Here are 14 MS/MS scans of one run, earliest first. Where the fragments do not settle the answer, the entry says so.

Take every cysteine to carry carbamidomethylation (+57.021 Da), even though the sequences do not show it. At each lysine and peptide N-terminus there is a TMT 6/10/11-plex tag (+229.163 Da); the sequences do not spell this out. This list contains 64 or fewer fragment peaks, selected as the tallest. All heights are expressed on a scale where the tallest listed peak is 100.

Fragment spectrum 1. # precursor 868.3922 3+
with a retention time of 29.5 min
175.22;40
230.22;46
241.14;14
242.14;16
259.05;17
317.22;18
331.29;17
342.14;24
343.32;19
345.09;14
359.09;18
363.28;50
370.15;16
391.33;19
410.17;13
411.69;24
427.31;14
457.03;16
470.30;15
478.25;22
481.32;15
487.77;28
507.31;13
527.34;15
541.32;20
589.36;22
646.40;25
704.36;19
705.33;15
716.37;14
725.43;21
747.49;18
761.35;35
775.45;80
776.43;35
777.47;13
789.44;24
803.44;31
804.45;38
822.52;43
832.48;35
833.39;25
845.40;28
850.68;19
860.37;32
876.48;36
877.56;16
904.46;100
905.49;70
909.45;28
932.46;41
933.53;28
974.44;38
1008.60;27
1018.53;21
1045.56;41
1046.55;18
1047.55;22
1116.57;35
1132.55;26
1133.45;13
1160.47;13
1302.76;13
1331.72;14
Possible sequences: no reliable match
Neutral mass: 2602.155 Da

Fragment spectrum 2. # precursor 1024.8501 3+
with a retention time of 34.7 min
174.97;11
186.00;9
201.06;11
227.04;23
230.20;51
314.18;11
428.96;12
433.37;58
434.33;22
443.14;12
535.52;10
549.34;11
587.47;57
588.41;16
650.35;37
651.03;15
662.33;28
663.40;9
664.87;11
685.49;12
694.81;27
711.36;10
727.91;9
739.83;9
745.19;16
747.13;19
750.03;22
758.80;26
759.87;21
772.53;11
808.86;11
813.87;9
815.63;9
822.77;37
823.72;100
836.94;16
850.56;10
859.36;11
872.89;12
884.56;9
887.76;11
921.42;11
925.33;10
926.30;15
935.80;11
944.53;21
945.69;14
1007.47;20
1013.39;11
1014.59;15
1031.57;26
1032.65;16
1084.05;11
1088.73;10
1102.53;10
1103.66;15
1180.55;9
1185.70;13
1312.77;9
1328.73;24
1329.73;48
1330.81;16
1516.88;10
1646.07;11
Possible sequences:
1) KPAEEGN(+0.98)DSEEVPEASGPQNDGK, 0.80
2) KPAEEGNDSEEVPEASGPQNDGK at M+1, 0.10
The extra dalton could be deamidation or an isotope peak.
Neutral mass: 3071.528 Da
Peak annotations (top candidate):
| m/z | ion |
|---|---|
| 433.37 | y2+ |
| 434.33 | y2+ M+1 |
| 587.47 | b1+ |
| 588.41 | b1+ M+1 |
| 651.03 | b8++ |
| 662.33 | y4+ |
| 663.40 | y4+ M+1 |
| 664.87 | y11++ |
| 772.53 | y5-H2O+ |
| 823.72 | b11++ |
| 872.89 | b12++ |
| 884.56 | b4+ |
| 921.42 | b13++ |
| 944.53 | y7+ |
| 945.69 | y7+ M+1 |
| 1014.59 | y8-NH3+ |
| 1031.57 | y8+ |
| 1032.65 | y8+ M+1 |
| 1102.53 | y9+ |
| 1185.70 | b7+ |
| 1328.73 | y11+ |
| 1516.88 | b10+ |

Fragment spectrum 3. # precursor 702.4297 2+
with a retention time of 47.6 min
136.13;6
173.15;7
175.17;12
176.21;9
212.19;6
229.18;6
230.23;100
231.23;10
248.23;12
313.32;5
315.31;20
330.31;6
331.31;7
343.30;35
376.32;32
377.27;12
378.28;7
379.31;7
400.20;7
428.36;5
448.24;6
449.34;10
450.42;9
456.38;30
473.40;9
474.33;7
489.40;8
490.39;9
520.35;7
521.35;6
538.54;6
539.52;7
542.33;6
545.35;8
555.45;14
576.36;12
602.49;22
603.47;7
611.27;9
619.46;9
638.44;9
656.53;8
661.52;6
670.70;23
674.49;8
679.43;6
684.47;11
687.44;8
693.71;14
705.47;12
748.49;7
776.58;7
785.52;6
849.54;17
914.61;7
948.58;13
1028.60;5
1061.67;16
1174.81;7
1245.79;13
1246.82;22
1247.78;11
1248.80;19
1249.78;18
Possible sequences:
1) ILVTEENK, 0.99
Chemical formula: C57[13C]8H112N12[15N]2O19
Bond coverage: 7 of 7
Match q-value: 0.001
Neutral mass: 1402.845 Da
Peak annotations:
| m/z | ion |
|---|---|
| 315.31 | a1+ |
| 343.30 | b1+ |
| 376.32 | y1+ |
| 377.27 | y1+ M+1 |
| 428.36 | a2+ |
| 456.38 | b2+ |
| 473.40 | y2-NH3+ |
| 490.39 | y2+ |
| 555.45 | b3+ |
| 619.46 | y3+ |
| 638.44 | b4-H2O+ |
| 656.53 | b4+ |
| 693.71 | prec-H2O++ |
| 748.49 | y4+ |
| 785.52 | b5+ |
| 849.54 | y5+ |
| 914.61 | b6+ |
| 948.58 | y6+ |
| 1028.60 | b7+ |
| 1061.67 | y7+ |

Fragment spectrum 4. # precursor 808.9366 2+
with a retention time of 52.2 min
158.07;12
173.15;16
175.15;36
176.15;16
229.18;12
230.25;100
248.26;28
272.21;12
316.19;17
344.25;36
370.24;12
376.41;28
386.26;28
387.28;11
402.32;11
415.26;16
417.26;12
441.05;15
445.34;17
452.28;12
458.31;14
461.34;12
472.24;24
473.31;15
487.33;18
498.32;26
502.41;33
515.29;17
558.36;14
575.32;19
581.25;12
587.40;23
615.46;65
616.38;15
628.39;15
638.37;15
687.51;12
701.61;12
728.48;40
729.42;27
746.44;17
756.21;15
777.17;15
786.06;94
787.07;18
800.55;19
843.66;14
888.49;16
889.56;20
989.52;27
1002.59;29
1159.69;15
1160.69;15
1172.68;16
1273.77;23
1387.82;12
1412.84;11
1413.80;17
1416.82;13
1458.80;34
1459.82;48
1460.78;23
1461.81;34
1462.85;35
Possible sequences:
1) NTGIICTIGPAS(+27.99)R, 0.85
Chemical formula: C65[13C]4H118N19[15N]O22S
Bond coverage: 10 of 12
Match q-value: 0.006
Neutral mass: 1615.859 Da
Peak annotations:
| m/z | ion |
|---|---|
| 158.07 | y1-NH3+ |
| 175.15 | y1+ |
| 272.21 | y2-H2O+ |
| 316.19 | a1+ |
| 344.25 | b1+ |
| 417.26 | a2+ |
| 445.34 | b2+ |
| 458.31 | y4+ |
| 498.32 | y5-NH3+ |
| 502.41 | b3+ |
| 515.29 | y5+ |
| 558.36 | y10++ |
| 587.40 | a4+ |
| 615.46 | b4+ |
| 616.38 | b4+ M+1 |
| 628.39 | y6+ |
| 728.48 | b5+ |
| 729.42 | y7+ |
| 888.49 | b6+ |
| 889.56 | y8+ |
| 989.52 | b7+ |
| 1002.59 | y9+ |
| 1159.69 | b9+ |
| 1172.68 | y11+ |
| 1273.77 | y12+ |

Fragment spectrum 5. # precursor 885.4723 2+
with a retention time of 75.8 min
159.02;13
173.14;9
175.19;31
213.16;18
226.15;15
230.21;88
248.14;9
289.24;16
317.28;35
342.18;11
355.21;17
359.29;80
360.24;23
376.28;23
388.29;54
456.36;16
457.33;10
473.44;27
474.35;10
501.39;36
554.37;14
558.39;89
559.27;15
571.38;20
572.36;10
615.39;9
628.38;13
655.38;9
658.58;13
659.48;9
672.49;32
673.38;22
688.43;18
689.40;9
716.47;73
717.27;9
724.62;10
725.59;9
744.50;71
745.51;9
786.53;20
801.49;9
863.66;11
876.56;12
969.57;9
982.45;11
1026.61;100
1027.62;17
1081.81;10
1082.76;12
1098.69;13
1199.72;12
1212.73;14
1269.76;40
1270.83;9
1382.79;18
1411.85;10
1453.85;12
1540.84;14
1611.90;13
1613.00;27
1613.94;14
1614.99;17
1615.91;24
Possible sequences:
1) SALGWPQETPDLAR, 0.99
Chemical formula: C76[13C]4H125N20[15N]O24
Bond coverage: 11 of 13
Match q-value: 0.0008
Neutral mass: 1768.930 Da
Peak annotations:
| m/z | ion |
|---|---|
| 159.02 | imm. W |
| 175.19 | y1+ |
| 289.24 | a1+ |
| 317.28 | b1+ |
| 359.29 | y3+ |
| 388.29 | b2+ |
| 456.36 | y4-H2O+ or y8-H2O++ |
| 473.44 | a3+ |
| 474.35 | y4+ |
| 501.39 | b3+ |
| 554.37 | y5-NH3+ |
| 558.39 | b4+ |
| 559.27 | b4+ M+1 |
| 571.38 | y5+ |
| 655.38 | y6-NH3+ |
| 672.49 | y6+ |
| 716.47 | a5+ |
| 744.50 | b5+ |
| 745.51 | b5+ M+1 |
| 801.49 | y7+ |
| 876.56 | prec-H2O++ |
| 969.57 | b7+ |
| 1026.61 | y9+ |
| 1027.62 | y9+ M+1 |
| 1098.69 | b8+ |
| 1199.72 | b9+ |
| 1212.73 | y10+ |
| 1269.76 | y11+ |
| 1270.83 | y11+ M+1 |
| 1382.79 | y12+ |
| 1411.85 | b11+ |
| 1453.85 | y13+ |

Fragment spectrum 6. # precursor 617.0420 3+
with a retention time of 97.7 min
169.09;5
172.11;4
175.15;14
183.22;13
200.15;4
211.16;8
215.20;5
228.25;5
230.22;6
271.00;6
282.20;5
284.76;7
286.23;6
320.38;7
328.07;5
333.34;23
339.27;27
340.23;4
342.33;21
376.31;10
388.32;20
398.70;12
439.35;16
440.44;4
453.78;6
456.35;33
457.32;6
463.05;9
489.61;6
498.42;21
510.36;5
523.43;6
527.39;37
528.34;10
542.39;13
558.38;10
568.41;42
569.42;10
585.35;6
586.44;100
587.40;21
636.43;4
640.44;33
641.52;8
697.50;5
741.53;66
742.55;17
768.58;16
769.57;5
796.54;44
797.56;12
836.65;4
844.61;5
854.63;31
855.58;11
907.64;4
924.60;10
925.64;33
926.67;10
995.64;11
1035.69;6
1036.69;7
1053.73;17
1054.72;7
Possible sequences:
1) SAPTPIQALTLAPAIR, 0.99
Chemical formula: C81[13C]4H146N21[15N]O23
Bond coverage: 10 of 15
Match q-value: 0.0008
Neutral mass: 1848.104 Da
Peak annotations:
| m/z | ion |
|---|---|
| 175.15 | y1+ |
| 342.33 | y3-NH3+ or b5++ |
| 388.32 | b2+ |
| 439.35 | y4-NH3+ |
| 440.44 | y4-NH3+ M+1 |
| 456.35 | y4+ |
| 463.05 | b7++ or y9++ |
| 498.42 | b8++ |
| 510.36 | y5-NH3+ |
| 527.39 | y5+ |
| 528.34 | y5+ M+1 |
| 558.38 | a4+ |
| 568.41 | b4-H2O+ |
| 569.42 | b4-H2O+ M+1 |
| 586.44 | b4+ |
| 587.40 | b4+ M+1 |
| 640.44 | y6+ |
| 641.52 | y6+ M+1 |
| 697.50 | b12++ |
| 741.53 | y7+ |
| 742.55 | y7+ M+1 |
| 768.58 | a6+ |
| 796.54 | b6+ |
| 797.56 | b6+ M+1 |
| 854.63 | y8+ |
| 855.58 | y8+ M+1 |
| 924.60 | b7+ |
| 925.64 | y9+ |
| 926.67 | y9+ M+1 |
| 995.64 | b8+ |
| 1035.69 | y10-H2O+ |
| 1036.69 | y10-NH3+ |
| 1053.73 | y10+ |
| 1054.72 | y10+ M+1 |

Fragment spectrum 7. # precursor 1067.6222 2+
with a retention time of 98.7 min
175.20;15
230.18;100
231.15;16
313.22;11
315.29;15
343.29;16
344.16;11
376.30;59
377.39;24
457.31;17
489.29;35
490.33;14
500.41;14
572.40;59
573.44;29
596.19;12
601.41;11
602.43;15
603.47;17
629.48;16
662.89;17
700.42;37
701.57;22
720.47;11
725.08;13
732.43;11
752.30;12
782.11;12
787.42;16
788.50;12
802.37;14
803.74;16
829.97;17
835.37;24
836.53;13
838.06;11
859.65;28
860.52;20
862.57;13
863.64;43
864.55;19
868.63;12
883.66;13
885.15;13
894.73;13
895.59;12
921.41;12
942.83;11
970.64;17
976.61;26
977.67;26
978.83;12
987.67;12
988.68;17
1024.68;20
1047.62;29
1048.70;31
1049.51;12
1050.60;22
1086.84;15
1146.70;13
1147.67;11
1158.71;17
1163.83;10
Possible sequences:
1) INDQYIAVQGAELIK at M+1, 0.99
Chemical formula: C91[13C]8H163N21[15N]2O28
Bond coverage: 12 of 14
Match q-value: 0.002
Neutral mass: 2133.230 Da (M+1 peak)
Peak annotations:
| m/z | ion |
|---|---|
| 315.29 | a1+ |
| 343.29 | b1+ |
| 376.30 | y1+ |
| 457.31 | b2+ |
| 489.29 | y2+ |
| 490.33 | y2+ M+1 |
| 572.40 | b3+ |
| 573.44 | b3+ M+1 |
| 602.43 | y3+ |
| 700.42 | b4+ |
| 701.57 | b4+ M+1 |
| 859.65 | y6+ |
| 863.64 | b5+ |
| 864.55 | b5+ M+1 |
| 970.64 | y7-NH3+ |
| 976.61 | b6+ |
| 987.67 | y7+ |
| 1047.62 | b7+ |
| 1086.84 | y8+ |
| 1146.70 | b8+ |
| 1147.67 | b8+ M+1 |

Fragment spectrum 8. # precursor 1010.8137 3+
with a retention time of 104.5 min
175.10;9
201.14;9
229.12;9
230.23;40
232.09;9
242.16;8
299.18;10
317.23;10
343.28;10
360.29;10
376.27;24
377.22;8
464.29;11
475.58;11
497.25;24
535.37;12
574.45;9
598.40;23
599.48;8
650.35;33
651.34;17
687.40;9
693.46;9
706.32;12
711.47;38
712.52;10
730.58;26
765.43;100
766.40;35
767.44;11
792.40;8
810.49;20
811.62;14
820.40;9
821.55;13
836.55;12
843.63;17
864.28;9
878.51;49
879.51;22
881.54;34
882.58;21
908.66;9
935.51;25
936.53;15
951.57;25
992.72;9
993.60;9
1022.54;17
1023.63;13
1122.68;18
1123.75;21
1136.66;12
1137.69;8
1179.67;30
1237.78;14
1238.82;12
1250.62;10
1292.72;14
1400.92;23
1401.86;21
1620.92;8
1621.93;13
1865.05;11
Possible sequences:
1) SFADDIGSNNCGYYDLQAVLTHQGR, 0.99
Chemical formula: C127[13C]4H197N36[15N]O44S
Bond coverage: 21 of 24
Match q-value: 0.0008
Neutral mass: 3029.419 Da
Peak annotations:
| m/z | ion |
|---|---|
| 175.10 | y1+ |
| 232.09 | y2+ |
| 317.23 | b1+ |
| 343.28 | y3-NH3+ |
| 360.29 | y3+ |
| 464.29 | b2+ |
| 497.25 | y4+ |
| 535.37 | b3+ |
| 598.40 | y5+ |
| 599.48 | y5+ M+1 |
| 650.35 | b4+ |
| 651.34 | b4+ M+1 |
| 693.46 | y6-H2O+ |
| 711.47 | y6+ |
| 712.52 | y6+ M+1 |
| 765.43 | b5+ |
| 766.40 | b5+ M+1 |
| 792.40 | y7-H2O+ |
| 810.49 | y7+ |
| 878.51 | b6+ |
| 879.51 | b6+ M+1 |
| 881.54 | y8+ |
| 882.58 | y8+ M+1 |
| 935.51 | b7+ |
| 936.53 | b7+ M+1 |
| 1022.54 | b8+ |
| 1023.63 | b8+ M+1 |
| 1122.68 | y10+ |
| 1136.66 | b9+ |
| 1137.69 | b9+ M+1 |
| 1237.78 | y11+ |
| 1238.82 | y11+ M+1 |
| 1250.62 | b10+ |
| 1620.92 | y14+ |

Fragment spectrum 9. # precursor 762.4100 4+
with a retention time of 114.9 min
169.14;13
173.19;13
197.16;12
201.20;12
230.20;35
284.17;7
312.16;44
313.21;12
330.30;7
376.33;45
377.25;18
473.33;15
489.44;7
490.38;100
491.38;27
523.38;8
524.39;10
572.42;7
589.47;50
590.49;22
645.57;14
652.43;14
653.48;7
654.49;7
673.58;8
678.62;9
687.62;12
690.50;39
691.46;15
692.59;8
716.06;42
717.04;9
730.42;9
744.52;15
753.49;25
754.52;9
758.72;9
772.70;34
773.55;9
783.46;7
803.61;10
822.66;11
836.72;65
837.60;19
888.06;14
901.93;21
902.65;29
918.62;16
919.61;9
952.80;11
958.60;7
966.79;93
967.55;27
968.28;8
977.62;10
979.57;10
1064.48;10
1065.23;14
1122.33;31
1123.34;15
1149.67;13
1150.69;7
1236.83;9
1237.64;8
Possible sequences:
1) FFQTPEGLSHGIQMEPVDLTVNK at M+1, 0.99
Chemical formula: C132[13C]8H219N31[15N]2O40S
Bond coverage: 18 of 22
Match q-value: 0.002
Neutral mass: 3045.611 Da (M+1 peak)
Peak annotations:
| m/z | ion |
|---|---|
| 376.33 | y1+ |
| 473.33 | y2-NH3+ |
| 490.38 | y2+ |
| 491.38 | y2+ M+1 |
| 524.39 | b2+ |
| 572.42 | y3-NH3+ |
| 589.47 | y3+ |
| 590.49 | y3+ M+1 |
| 652.43 | b3+ |
| 653.48 | b3+ M+1 |
| 687.62 | b10++ |
| 690.50 | y4+ |
| 691.46 | y4+ M+1 |
| 716.06 | b11++ |
| 753.49 | b4+ |
| 754.52 | b4+ M+1 |
| 772.70 | b12++ |
| 803.61 | y5+ |
| 836.72 | b13++ |
| 901.93 | b14++ |
| 918.62 | y6+ |
| 919.61 | y6+ M+1 |
| 966.79 | b15++ |
| 979.57 | b6+ |
| 1064.48 | b17++ |
| 1122.33 | b18++ |
| 1149.67 | b8+ |
| 1150.69 | b8+ M+1 |
| 1236.83 | b9+ |
| 1237.64 | b9+ M+1 |

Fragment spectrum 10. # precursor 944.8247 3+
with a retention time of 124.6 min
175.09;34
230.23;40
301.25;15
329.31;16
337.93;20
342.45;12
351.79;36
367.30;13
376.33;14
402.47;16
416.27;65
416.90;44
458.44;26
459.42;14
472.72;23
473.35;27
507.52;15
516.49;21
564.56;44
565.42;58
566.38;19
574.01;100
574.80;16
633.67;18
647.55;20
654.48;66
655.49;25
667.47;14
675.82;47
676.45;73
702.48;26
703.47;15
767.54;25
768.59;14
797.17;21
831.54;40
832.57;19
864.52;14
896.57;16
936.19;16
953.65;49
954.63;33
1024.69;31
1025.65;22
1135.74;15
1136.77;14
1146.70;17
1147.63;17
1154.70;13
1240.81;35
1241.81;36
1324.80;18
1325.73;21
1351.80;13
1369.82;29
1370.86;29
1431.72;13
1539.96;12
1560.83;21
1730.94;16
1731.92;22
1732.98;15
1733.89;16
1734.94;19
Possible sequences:
1) TFSHELSDFGLES(+27.99)TAGEIPVVAIR, 0.45
2) TFSHELSDFGLEST(+27.99)AGEIPVVAIR, 0.40
Positional isomers that this scan does not fully resolve.
Neutral mass: 2831.452 Da
Peak annotations (top candidate):
| m/z | ion |
|---|---|
| 175.09 | y1+ |
| 351.79 | b4++ |
| 416.27 | b5++ |
| 458.44 | y4+ |
| 516.49 | b7++ |
| 565.42 | b3+ |
| 566.38 | b3+ M+1 |
| 574.01 | b8++ |
| 647.55 | b9++ |
| 654.48 | y6+ |
| 655.49 | y6+ M+1 |
| 675.82 | b10++ |
| 702.48 | b4+ |
| 703.47 | b4+ M+1 |
| 767.54 | y7+ |
| 768.59 | y7+ M+1 |
| 797.17 | b12++ |
| 831.54 | b5+ |
| 832.57 | b5+ M+1 |
| 896.57 | y8+ |
| 936.19 | y18-H2O++ |
| 953.65 | y9+ |
| 954.63 | y9+ M+1 |
| 1024.69 | y10+ |
| 1025.65 | y10+ M+1 |
| 1146.70 | b8+ |
| 1240.81 | y12+ |
| 1351.80 | y13-H2O+ |
| 1369.82 | y13+ |
| 1370.86 | y13+ M+1 |
| 1539.96 | y15+ |

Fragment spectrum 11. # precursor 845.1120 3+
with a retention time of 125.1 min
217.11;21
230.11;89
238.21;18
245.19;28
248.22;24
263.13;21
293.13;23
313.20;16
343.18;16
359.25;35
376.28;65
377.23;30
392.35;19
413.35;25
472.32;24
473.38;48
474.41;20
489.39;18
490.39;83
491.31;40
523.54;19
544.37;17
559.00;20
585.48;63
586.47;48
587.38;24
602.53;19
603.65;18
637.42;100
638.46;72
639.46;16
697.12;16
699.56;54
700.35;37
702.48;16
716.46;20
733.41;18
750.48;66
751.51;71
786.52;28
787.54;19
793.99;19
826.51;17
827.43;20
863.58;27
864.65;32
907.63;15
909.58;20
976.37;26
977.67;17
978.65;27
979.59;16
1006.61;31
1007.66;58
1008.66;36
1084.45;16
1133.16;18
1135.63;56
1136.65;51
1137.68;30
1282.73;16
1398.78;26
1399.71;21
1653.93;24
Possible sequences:
1) ELLNSGYEFDEGSIIFNK, 0.99
Chemical formula: C110[13C]8H179N23[15N]2O36
Bond coverage: 14 of 17
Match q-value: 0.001
Neutral mass: 2532.314 Da
Peak annotations:
| m/z | ion |
|---|---|
| 359.25 | b1+ |
| 376.28 | y1+ |
| 472.32 | b2+ |
| 473.38 | y2-NH3+ |
| 474.41 | y2-NH3+ M+1 |
| 490.39 | y2+ |
| 585.48 | b3+ |
| 637.42 | y3+ |
| 699.56 | b10++ or b4+ |
| 733.41 | y4-NH3+ |
| 750.48 | y4+ |
| 786.52 | b5+ |
| 826.51 | b6-NH3+ |
| 863.58 | y5+ |
| 1006.61 | b7+ |
| 1007.66 | y7+ |
| 1008.66 | y7+ M+1 |
| 1135.63 | b8+ |
| 1136.65 | y8+ |
| 1137.68 | y8+ M+1 |
| 1282.73 | b9+ |
| 1398.78 | y10+ |
| 1399.71 | y10+ M+1 |

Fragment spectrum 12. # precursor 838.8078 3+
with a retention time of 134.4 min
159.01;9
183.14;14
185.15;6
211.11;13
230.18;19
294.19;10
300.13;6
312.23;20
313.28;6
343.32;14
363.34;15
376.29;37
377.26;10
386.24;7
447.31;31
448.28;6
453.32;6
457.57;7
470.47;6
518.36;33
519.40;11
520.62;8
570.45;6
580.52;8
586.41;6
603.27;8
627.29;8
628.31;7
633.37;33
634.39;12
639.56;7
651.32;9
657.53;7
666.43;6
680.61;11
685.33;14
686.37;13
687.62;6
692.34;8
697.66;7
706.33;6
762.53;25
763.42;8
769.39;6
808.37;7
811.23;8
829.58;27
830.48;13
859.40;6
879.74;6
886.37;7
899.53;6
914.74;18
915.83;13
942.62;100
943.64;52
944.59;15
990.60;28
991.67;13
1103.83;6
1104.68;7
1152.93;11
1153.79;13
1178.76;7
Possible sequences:
1) ILNN(+0.98)SGLPITSAIDLEDAAK, 0.90
2) ILN(+0.98)NSGLPITSAIDLEDAAK, 0.05
Positional isomers that this scan does not fully resolve.
Chemical formula: C105[13C]8H190N24[15N]2O37
Bond coverage: 11 of 19
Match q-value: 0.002
Neutral mass: 2513.402 Da
Peak annotations (top candidate):
| m/z | ion |
|---|---|
| 343.32 | b1+ |
| 376.29 | y1+ |
| 377.26 | y1+ M+1 |
| 447.31 | y2+ |
| 448.28 | y2+ M+1 |
| 518.36 | y3+ |
| 519.40 | y3+ M+1 |
| 570.45 | b3+ |
| 633.37 | y4+ |
| 634.39 | y4+ M+1 |
| 685.33 | b4+ |
| 762.53 | y5+ |
| 763.42 | y5+ M+1 |
| 829.58 | b6+ |
| 830.48 | b6+ M+1 |
| 942.62 | b7+ |
| 943.64 | b7+ M+1 |
| 990.60 | y7+ |
| 991.67 | y7+ M+1 |

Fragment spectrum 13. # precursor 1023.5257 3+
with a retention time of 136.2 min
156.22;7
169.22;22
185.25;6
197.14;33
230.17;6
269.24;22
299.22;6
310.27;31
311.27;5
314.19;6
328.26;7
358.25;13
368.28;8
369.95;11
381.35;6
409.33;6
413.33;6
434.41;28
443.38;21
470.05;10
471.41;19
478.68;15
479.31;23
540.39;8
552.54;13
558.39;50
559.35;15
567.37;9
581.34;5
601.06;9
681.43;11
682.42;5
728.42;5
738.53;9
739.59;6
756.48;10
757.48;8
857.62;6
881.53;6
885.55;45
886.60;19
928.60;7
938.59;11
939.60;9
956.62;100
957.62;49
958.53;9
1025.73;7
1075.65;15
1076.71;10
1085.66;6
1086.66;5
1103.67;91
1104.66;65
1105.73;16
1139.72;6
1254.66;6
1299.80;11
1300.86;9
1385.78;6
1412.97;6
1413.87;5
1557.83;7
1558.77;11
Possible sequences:
1) QLSPTEAFPVLVGDMDNSGSLNAQVIH, 0.99
Chemical formula: C131[13C]4H215N34[15N]O44S
Bond coverage: 21 of 26
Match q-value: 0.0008
Neutral mass: 3067.555 Da
Peak annotations:
| m/z | ion |
|---|---|
| 156.22 | y1+ |
| 269.24 | y2+ |
| 328.26 | b4++ |
| 358.25 | b1+ |
| 368.28 | y3+ |
| 443.38 | a2+ |
| 470.05 | y9++ |
| 471.41 | b2+ |
| 479.31 | y4-NH3+ |
| 540.39 | b3-H2O+ |
| 552.54 | b8++ |
| 558.39 | b3+ |
| 559.35 | b3+ M+1 |
| 567.37 | y5+ |
| 601.06 | b9++ |
| 681.43 | y6+ |
| 682.42 | y6+ M+1 |
| 728.42 | a5+ |
| 738.53 | b5-H2O+ |
| 756.48 | b5+ |
| 857.62 | a6+ |
| 881.53 | y8+ |
| 885.55 | b6+ or y17++ |
| 928.60 | a7+ |
| 938.59 | y9+ |
| 956.62 | b7+ |
| 957.62 | b7+ M+1 |
| 1025.73 | y10+ |
| 1075.65 | a8+ |
| 1103.67 | b8+ |
| 1104.66 | b8+ M+1 |
| 1139.72 | y11+ |
| 1254.66 | y12+ |
| 1299.80 | b10+ or y25++ |
| 1385.78 | y13+ |
| 1412.97 | b11+ |
| 1413.87 | b11+ M+1 |
| 1557.83 | y15+ |

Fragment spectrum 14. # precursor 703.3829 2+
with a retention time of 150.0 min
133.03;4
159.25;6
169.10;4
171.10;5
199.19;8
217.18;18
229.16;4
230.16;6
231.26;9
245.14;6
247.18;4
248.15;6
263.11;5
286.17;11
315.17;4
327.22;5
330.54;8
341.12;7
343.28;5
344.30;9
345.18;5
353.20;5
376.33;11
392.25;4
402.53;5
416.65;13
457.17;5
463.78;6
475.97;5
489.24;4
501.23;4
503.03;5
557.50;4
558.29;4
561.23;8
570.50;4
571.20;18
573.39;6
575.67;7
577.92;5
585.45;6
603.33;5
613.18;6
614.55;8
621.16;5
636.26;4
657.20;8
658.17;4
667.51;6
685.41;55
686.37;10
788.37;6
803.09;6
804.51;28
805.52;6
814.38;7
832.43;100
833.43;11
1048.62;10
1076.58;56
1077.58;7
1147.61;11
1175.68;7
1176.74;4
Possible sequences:
1) DPENFPFVVL, 0.99
Chemical formula: C65[13C]4H101N12[15N]O18
Bond coverage: 5 of 9
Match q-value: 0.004
Neutral mass: 1404.751 Da
Peak annotations:
| m/z | ion |
|---|---|
| 231.26 | y2+ |
| 571.20 | b3+ |
| 667.51 | b4-H2O+ |
| 685.41 | b4+ |
| 686.37 | b4+ M+1 |
| 804.51 | a5+ |
| 814.38 | b5-H2O+ |
| 832.43 | b5+ |
| 833.43 | b5+ M+1 |
| 1048.62 | a7+ |
| 1076.58 | b7+ |
| 1077.58 | b7+ M+1 |
| 1147.61 | a8+ |
| 1175.68 | b8+ |
| 1176.74 | b8+ M+1 |

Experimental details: Sample source (organism): Homo sapiens. Enzymatic digestion was performed using trypsin. Run on Orbitrap Fusion, fragmented with HCD. Fragment masses are of low resolution, good to about 0.5 m/z.